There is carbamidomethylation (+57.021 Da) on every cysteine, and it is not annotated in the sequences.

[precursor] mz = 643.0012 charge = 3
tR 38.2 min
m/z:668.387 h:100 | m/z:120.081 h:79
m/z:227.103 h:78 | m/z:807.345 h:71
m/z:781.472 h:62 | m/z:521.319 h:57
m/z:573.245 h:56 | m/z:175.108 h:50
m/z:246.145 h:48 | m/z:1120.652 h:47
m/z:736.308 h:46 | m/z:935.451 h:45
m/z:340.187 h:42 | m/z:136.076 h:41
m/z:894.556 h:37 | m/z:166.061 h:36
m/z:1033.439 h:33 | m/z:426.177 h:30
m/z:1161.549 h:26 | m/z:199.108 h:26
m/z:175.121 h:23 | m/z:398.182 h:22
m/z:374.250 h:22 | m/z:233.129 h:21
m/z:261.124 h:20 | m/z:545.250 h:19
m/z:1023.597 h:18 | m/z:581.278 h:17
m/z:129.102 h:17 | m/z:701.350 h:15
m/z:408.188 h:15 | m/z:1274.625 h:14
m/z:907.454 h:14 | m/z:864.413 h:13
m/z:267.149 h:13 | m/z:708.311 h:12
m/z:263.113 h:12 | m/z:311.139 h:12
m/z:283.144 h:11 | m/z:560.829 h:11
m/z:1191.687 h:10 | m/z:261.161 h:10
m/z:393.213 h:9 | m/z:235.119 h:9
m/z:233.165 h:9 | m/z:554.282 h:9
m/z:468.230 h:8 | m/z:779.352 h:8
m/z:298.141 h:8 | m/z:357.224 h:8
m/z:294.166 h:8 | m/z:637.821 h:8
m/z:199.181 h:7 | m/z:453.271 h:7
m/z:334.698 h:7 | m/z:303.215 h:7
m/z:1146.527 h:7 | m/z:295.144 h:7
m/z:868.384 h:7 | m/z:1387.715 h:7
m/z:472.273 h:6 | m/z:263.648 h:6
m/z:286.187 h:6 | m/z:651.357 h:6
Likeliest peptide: [Formyl]-HPYFYAPELLFFAKR (confidence 80%)
Neutral mass: 1925.982 Da
Peak assignments:
ion	m/z
Imm-F	120.081
Imm-Y	136.076
b1	166.061
y1	175.121
PE-CO internal	199.108
PE internal	227.103
PY-CO internal	233.129
a2	235.119
PY internal	261.124
y4²⁺	261.161
b2	263.113
FF-CO internal	267.149
YF-CO internal	283.144
y2-NH3	286.187
FF internal	295.144
APE internal	298.141
y2	303.215
YF internal	311.139
y5²⁺	334.698
PEL internal	340.187
y3-NH3	357.224
y3	374.250
a3	398.182
b3	426.177
PELL internal	453.271
y4	521.319
a4	545.250
y9²⁺	560.829
b4	573.245
y5-NH3	651.357
y5	668.387
a5	708.311
b5	736.308
a6	779.352
y6	781.472
b6	807.345
y7	894.556
y8	1023.597
b8	1033.439
y9	1120.652
b9	1146.527
y10	1191.687

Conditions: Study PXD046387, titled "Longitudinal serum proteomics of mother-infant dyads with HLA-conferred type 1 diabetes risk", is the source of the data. The biological material was derived from Homo sapiens. The sample: material: serum; clinical group: HLA-conferred type 1 diabetes risk. Digestion was done with trypsin. The peptide ions were fragmented by HCD; the mass spectrometer was Q Exactive HF.